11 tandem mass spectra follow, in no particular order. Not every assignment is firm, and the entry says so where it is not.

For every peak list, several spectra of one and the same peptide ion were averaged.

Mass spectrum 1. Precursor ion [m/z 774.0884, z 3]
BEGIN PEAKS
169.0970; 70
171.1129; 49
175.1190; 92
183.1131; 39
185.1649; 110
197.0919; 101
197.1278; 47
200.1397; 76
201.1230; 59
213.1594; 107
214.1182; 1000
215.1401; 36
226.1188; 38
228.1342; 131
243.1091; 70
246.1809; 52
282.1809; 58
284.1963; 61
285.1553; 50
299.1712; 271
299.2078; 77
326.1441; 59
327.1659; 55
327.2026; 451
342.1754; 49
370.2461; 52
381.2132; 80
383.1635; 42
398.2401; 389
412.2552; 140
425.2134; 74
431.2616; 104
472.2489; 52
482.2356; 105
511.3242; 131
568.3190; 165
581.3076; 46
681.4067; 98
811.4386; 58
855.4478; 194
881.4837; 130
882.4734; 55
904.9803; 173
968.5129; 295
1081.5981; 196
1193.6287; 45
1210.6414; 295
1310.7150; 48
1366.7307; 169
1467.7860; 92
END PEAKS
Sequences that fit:
  VN(+0.98)IAIVGGGATGVELSAELHNAVK (99%)
Elemental formula: C101H170N28O34; Cleavages seen: 12 of 23; Protein: Type II NADH:quinone oxidoreductase (ndh, P00393)
Marked peaks:
197.0919,b2-H2O
214.1182,internal VGG
243.1091,internal GGGA
246.1809,y2
284.1963,internal AIV
285.1553,internal NAV
299.2078,y3-H2O
327.2026,internal IVGG
381.2132,b4-H2O
431.2616,y4
568.3190,y5
681.4067,y6
855.4478,y18++
881.4837,y8
882.4734,y8 M+1
904.9803,y19++
968.5129,y9
1081.5981,y10
1210.6414,y11
1366.7307,y13
1467.7860,y14

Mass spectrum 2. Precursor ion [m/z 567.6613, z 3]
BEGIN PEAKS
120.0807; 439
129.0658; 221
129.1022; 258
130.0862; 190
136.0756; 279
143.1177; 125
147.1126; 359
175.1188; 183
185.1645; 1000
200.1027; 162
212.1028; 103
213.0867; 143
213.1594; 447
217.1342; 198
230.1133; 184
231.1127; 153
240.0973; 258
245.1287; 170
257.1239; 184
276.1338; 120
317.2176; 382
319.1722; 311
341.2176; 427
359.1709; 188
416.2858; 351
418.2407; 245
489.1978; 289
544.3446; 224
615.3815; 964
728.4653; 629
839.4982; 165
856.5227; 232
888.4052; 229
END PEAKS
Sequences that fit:
  VLQFTQQQLAQVGIK (99%)
Elemental formula: C77H129N21O22; Cleavages seen: 9 of 14; Protein: Glutathione-binding protein GsiB (gsiB, P75797)
Marked peaks:
120.0807,immonium F
129.1022,y1-H2O
130.0862,y1-NH3
147.1126,y1
185.1645,a2
200.1027,internal AQ
212.1028,internal TQ-H2O
213.1594,b2
230.1133,internal TQ
257.1239,internal QQ
276.1338,internal QF
317.2176,y3
341.2176,b3
416.2858,y4
544.3446,y5
615.3815,y6
728.4653,y7
839.4982,y8-NH3
856.5227,y8

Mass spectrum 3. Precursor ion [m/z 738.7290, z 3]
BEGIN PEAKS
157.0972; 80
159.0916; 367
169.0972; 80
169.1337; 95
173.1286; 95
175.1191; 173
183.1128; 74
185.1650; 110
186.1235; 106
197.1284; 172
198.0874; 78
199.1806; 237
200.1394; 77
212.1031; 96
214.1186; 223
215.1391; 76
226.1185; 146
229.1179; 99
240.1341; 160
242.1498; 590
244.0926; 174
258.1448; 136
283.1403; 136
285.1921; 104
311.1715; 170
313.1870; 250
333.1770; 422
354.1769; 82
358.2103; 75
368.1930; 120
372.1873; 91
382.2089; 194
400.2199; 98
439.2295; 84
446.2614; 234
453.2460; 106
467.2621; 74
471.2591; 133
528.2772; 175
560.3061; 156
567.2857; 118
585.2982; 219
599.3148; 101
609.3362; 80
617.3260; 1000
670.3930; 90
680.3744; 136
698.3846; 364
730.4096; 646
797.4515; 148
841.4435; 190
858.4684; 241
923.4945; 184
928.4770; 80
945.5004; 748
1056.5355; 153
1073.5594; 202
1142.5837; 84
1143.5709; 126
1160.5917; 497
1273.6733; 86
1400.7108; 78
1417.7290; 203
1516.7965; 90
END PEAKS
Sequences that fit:
  VAAASAGGIVGSLSQSQLGNLGEK (99%)
Elemental formula: C93H160N28O34; Cleavages seen: 18 of 23; Protein: Metalloprotease LoiP (loiP, P25894)
Marked peaks:
157.0972,internal VG
214.1186,internal AAA
242.1498,b3
258.1448,y2-H2O
285.1921,a4
313.1870,b4
333.1770,y3
382.2089,b5-H2O
400.2199,b5
446.2614,y4
453.2460,b6-H2O
471.2591,b6
528.2772,b7
560.3061,y5
567.2857,b8-H2O
585.2982,b8
599.3148,y6-H2O
617.3260,y6
670.3930,a9
680.3744,b9-H2O
698.3846,b9
730.4096,y7
797.4515,b10
841.4435,y8-NH3
858.4684,y8
923.4945,b12-H2O
928.4770,y9-NH3
945.5004,y9
1056.5355,y10-NH3
1073.5594,y10
1142.5837,y11-H2O
1143.5709,y11-NH3
1160.5917,y11
1273.6733,y12
1400.7108,y14-NH3
1417.7290,y14
1516.7965,y15

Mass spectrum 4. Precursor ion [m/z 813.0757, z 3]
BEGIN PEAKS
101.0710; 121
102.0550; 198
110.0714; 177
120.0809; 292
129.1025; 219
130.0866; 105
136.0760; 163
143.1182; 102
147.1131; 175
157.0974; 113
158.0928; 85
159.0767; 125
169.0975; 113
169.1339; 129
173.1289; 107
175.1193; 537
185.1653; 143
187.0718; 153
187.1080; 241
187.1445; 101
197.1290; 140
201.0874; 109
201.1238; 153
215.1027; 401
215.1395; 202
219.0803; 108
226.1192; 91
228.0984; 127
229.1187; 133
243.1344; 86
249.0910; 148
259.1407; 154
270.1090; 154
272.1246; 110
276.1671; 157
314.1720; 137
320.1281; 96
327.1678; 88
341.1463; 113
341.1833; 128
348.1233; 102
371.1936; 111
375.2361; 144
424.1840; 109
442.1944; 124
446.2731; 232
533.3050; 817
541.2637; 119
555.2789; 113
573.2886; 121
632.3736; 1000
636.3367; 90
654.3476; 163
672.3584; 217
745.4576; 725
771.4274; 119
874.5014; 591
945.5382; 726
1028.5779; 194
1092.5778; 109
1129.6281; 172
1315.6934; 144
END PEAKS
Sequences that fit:
  VDVGSTLVESAGETM(+15.99)AEIVSAVTR (99%)
Elemental formula: C101H173N27O40S; Cleavages seen: 15 of 23; Protein: Methyl-accepting chemotaxis protein I (tsr, P02942)
Marked peaks:
102.0550,immonium E
129.1025,internal VG-CO
157.0974,internal VG
158.0928,y1-NH3
159.0767,internal SA
173.1289,internal VT-CO
175.1193,y1
187.0718,internal GE
187.1080,a2
187.1445,internal TL-CO
197.1290,internal TL-H2O
201.0874,internal AE
201.1238,internal VT
215.1027,b2
215.1395,internal TL
219.0803,internal M(+15.99)A
229.1187,internal VE
243.1344,internal EI
249.0910,internal TM(+15.99)
259.1407,y2-NH3
272.1246,internal DVG
276.1671,y2
314.1720,b3
320.1281,internal TM(+15.99)A
348.1233,internal M(+15.99)AE
371.1936,b4
375.2361,y3
446.2731,y4
533.3050,y5
541.2637,b6-H2O
632.3736,y6
654.3476,b7-H2O
672.3584,b7
745.4576,y7
771.4274,b8
874.5014,y8
945.5382,y9
1028.5779,y10-CH4SO
1092.5778,y10
1129.6281,y11-CH4SO
1315.6934,y13-CH4SO

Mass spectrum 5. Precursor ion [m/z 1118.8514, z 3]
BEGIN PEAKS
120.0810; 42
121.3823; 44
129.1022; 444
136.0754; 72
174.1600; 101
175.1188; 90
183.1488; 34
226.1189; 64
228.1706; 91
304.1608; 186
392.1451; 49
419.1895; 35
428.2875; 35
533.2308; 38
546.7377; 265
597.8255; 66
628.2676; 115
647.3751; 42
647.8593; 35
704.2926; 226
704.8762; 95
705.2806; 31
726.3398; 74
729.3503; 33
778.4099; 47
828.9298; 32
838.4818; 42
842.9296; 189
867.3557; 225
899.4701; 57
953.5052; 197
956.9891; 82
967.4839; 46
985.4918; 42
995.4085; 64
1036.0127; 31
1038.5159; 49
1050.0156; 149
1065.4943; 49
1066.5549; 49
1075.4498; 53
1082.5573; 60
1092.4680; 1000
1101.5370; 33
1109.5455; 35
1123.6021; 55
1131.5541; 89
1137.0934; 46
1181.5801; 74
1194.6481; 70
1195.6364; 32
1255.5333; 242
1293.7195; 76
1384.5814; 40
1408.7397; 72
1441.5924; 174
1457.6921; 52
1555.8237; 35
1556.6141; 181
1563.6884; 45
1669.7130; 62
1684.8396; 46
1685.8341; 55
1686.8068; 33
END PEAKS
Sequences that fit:
  VKPIRDEN(+0.98)GLAVDFEIDGEYPQYGN(+0.98)NDER (70%)
  VKPIRDEN(+0.98)GLAVDFEIDGEYPQ(+0.98)YGNNDER (20%)
  VKPIRDEN(+0.98)GLAVDFEIDGEYPQYGNN(+0.98)DER (10%)
Same sequence; the site is what is uncertain.
Protein: PFL-like enzyme TdcE (tdcE, P42632)
Marked peaks for the first candidate:
120.0810,immonium F
136.0754,immonium Y
175.1188,y1
228.1706,b2
304.1608,y2
392.1451,internal DFE
419.1895,y3
533.2308,y4
597.8255,b11++
704.8762,b13++
705.2806,y6
726.3398,internal PIRDEN(+0.98)
778.4099,b14++
838.4818,b7
842.9296,b15++
899.4701,b16++
953.5052,b8
956.9891,b17++
985.4918,b18++
1050.0156,b19++
1075.4498,y9-H2O
1123.6021,b10
1131.5541,b20++
1194.6481,b11
1195.6364,b11 M+1
1293.7195,b12
1408.7397,b13
1555.8237,b14
1684.8396,b15
1685.8341,b15 M+1

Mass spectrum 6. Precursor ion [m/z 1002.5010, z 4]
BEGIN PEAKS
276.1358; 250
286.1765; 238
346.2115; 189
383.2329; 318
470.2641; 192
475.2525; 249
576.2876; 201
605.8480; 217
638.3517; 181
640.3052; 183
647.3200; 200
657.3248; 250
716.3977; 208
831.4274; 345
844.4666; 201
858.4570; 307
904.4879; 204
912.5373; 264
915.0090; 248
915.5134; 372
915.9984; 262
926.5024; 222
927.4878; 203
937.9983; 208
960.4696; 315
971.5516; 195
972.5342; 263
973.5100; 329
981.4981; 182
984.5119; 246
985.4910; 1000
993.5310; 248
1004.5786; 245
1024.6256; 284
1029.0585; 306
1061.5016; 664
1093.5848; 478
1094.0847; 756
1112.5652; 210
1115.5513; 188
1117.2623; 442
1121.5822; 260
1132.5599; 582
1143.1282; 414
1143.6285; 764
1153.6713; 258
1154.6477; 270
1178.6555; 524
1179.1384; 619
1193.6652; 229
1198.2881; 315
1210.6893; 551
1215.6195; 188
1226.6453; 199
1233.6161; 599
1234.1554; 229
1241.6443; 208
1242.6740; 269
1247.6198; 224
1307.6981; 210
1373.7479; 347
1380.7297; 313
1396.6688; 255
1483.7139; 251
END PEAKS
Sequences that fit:
  VNANGYTQRLPQLFQALLEGYFSYTATEDQLEQAK (90%)
Elemental formula: C180H272N46O58; Cleavages seen: 10 of 34; Protein: Protease 3 (ptrA, P05458)
Marked peaks:
346.2115,y3
475.2525,y4
716.3977,y6
831.4274,y7
960.4696,y8
1132.5599,y10
1233.6161,y11
1241.6443,y32+++
1396.6688,y12
1483.7139,y13

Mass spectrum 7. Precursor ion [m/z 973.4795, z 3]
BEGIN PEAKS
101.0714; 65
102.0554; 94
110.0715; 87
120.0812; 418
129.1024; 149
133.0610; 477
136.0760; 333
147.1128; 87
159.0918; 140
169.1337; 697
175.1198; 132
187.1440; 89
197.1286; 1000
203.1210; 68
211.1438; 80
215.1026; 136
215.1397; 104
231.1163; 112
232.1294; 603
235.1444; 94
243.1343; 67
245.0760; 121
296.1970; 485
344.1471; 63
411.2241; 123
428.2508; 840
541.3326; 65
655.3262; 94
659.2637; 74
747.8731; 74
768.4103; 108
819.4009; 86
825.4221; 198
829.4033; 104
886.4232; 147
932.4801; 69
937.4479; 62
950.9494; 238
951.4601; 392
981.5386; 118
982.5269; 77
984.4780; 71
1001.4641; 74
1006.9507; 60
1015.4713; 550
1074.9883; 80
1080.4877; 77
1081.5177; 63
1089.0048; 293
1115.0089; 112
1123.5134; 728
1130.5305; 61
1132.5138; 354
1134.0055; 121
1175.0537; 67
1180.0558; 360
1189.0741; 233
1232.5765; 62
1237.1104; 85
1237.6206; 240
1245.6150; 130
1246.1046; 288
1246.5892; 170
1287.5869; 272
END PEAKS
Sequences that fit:
  VMVTSHLGRPTEGEYNEEFSLLPVVN(+0.98) (75%)
  VMVTSHLGRPTEGEYN(+0.98)EEFSLLPVVN (20%)
Same sequence; the site is what is uncertain.
Protein: Phosphoglycerate kinase (pgk, P0A799)
Marked peaks for the first candidate:
102.0554,immonium E
110.0715,immonium H
120.0812,immonium F
136.0760,immonium Y
203.1210,a2
215.1026,y2-H2O
231.1163,b2
296.1970,internal PVV
411.2241,y4-H2O
655.3262,b6
747.8731,b14++
768.4103,b7
825.4221,b8
829.4033,b15++
886.4232,b16++
950.9494,b17++
951.4601,b17++ M+1
981.5386,b9
982.5269,b9 M+1
1006.9507,b18-NH3++
1015.4713,b18++
1080.4877,b19-NH3++
1089.0048,b19++
1123.5134,b20-H2O++
1132.5138,b20++
1180.0558,b21-H2O++
1189.0741,b21++
1237.1104,b22-NH3++
1237.6206,b22-NH3++ M+1
1245.6150,b22++
1246.1046,b22++ M+1
1246.5892,b22++ M+2

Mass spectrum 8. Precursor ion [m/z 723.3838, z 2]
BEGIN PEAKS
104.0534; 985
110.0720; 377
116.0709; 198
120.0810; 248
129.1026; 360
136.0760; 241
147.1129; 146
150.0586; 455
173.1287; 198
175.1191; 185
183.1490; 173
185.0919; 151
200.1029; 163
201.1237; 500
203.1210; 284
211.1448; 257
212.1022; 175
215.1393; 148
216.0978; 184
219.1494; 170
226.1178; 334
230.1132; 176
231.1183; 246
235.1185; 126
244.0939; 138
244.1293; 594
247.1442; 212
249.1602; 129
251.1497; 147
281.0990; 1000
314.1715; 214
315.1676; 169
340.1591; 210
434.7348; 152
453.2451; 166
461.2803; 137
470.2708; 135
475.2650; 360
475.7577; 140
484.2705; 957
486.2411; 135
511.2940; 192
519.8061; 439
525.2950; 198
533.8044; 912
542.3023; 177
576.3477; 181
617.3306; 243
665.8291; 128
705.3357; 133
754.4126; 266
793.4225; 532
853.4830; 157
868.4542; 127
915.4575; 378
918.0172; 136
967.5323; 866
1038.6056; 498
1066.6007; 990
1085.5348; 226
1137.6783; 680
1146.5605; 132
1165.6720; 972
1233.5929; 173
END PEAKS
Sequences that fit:
  VTGQRPITNVVMM (99%)
Elemental formula: C61H108N18O18S2; Cleavages seen: 7 of 12; Protein: Dual-specificity RNA methyltransferase RlmN (rlmN, P36979)
Marked peaks:
104.0534,immonium M
150.0586,y1
173.1287,a2
183.1490,internal PI-CO
201.1237,b2
203.1210,internal VM-CO
211.1448,internal PI
215.1393,internal IT
216.0978,internal TN
231.1183,internal VM
281.0990,y2
315.1676,internal TNV
475.2650,b9-H2O++
475.7577,b9-NH3++
484.2705,b9++
533.8044,b10++
542.3023,b5
853.4830,b8
967.5323,b9
1038.6056,a10
1066.6007,b10
1137.6783,a11
1165.6720,b11

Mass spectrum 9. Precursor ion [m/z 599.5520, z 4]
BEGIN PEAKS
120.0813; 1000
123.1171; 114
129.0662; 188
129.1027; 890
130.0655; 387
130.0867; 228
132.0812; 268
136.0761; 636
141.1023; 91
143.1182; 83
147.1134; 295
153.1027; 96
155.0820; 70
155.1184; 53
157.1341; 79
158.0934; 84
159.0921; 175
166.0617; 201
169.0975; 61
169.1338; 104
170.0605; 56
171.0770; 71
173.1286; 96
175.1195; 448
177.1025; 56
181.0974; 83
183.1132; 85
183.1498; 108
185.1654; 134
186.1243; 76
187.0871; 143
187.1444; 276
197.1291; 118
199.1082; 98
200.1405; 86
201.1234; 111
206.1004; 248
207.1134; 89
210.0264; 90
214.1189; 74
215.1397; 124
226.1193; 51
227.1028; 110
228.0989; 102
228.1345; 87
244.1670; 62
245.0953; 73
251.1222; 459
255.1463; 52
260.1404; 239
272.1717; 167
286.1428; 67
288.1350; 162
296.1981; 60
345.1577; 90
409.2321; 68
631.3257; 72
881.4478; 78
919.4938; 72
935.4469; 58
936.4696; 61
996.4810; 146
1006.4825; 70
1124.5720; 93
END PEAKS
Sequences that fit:
  TWGVPM(+15.99)SLFVHKDTEELHPR (90%)
Elemental formula: C108H163N29O31S; Cleavages seen: 9 of 19; Protein: Isoleucine--tRNA ligase (ileS, P00956)
Marked peaks:
120.0813,immonium F
158.0934,y1-NH3
159.0921,immonium W
175.1195,y1
255.1463,y2-NH3
260.1404,a2
272.1717,y2
288.1350,b2
345.1577,b3
409.2321,y3
631.3257,y10++
881.4478,y7
996.4810,y8
1124.5720,y9

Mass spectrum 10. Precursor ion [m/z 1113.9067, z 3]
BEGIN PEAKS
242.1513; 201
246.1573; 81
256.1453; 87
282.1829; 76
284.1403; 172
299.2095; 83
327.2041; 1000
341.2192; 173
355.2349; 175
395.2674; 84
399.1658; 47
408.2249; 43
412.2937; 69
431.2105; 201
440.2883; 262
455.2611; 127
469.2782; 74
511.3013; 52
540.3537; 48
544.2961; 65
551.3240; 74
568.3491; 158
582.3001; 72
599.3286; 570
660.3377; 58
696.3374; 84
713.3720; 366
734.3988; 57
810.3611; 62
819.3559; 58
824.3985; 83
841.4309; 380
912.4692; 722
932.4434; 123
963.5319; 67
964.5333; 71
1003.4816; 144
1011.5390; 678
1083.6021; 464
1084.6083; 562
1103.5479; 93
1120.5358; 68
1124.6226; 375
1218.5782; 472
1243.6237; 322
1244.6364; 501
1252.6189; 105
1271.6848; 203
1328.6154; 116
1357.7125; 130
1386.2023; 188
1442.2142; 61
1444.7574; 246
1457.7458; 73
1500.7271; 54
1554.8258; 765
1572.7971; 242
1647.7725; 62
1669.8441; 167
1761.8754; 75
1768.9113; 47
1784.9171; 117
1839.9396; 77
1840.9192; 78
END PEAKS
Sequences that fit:
  VNILQ(+0.98)PGPGVGGHC(+57.02)IAVDPWFIVAQNPQQAR (80%)
  VN(+0.98)ILQPGPGVGGHC(+57.02)IAVDPWFIVAQNPQQAR (20%)
Same sequence; the site is what is uncertain.
Protein: UDP-N-acetyl-D-mannosamine dehydrogenase (wecC, P27829)
Marked peaks for the first candidate:
246.1573,y2
256.1453,internal PW-CO
284.1403,internal PW
299.2095,a3
327.2041,b3
341.2192,internal NIL
399.1658,internal DPW
408.2249,internal PGPGV
412.2937,a4
431.2105,internal PWF
440.2883,b4
544.2961,internal PWFI
551.3240,b5-H2O
582.3001,y5-NH3
599.3286,y5
713.3720,y6
824.3985,y7-NH3
841.4309,y7
912.4692,y8
1011.5390,y9
1124.6226,y10
1271.6848,y11
1386.2023,y26++
1442.2142,y27-NH3++
1554.8258,y13
1669.8441,y14
1768.9113,y15

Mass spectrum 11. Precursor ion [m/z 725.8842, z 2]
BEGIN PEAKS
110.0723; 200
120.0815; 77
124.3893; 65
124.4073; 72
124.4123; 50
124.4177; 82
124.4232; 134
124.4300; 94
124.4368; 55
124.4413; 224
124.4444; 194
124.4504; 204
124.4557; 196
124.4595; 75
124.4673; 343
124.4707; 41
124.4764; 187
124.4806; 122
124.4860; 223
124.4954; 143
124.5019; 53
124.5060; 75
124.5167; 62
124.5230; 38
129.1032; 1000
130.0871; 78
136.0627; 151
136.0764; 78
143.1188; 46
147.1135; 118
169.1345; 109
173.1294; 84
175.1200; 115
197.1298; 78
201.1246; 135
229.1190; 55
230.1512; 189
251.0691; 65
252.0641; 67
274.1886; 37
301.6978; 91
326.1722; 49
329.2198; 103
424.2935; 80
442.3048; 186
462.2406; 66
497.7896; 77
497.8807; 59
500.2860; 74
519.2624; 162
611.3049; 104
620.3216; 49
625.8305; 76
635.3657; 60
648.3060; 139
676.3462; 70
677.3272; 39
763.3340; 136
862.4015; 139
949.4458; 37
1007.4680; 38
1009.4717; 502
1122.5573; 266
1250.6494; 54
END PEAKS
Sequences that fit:
  VTKIFVDEGPSMK (99%)
Elemental formula: C65H107N15O20S; Cleavages seen: 9 of 12; Protein: Large ribosomal subunit protein uL22 (rplV, P61175)
Marked peaks:
120.0815,immonium F
129.1032,y1-H2O
130.0871,y1-NH3
147.1135,y1
173.1294,a2
201.1246,b2
329.2198,b3
424.2935,b4-H2O
442.3048,b4
462.2406,y4
519.2624,y5
625.8305,y11++
648.3060,y6
763.3340,y7
862.4015,y8
1009.4717,y9
1122.5573,y10
1250.6494,y11

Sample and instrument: Sample source (organism): Escherichia coli. The data were collected using HCD fragmentation.